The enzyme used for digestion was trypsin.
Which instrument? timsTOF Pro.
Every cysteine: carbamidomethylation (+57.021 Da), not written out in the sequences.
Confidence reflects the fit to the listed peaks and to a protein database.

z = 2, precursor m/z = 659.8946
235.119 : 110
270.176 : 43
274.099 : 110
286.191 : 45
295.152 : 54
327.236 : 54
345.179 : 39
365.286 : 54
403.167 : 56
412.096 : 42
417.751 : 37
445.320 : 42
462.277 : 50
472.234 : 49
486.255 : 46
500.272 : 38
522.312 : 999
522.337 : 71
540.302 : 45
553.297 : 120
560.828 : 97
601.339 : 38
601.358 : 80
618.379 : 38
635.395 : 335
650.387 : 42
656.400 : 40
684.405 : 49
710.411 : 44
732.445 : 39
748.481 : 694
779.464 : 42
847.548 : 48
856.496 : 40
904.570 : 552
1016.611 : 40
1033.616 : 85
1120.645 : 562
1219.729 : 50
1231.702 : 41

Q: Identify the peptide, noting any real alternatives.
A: VVSEGVLIPLHR (prob. 0.99)

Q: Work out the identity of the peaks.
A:
522.312: y4
748.481: y6
1120.645: y10
904.570: y8
635.395: y5
553.297: b6-H2O
560.828: y10++
1033.616: y9
601.358: y11-H2O++
295.152: y2-NH3
1219.729: y11
472.234: b5
847.548: y7
779.464: b8-H2O
618.379: y5-NH3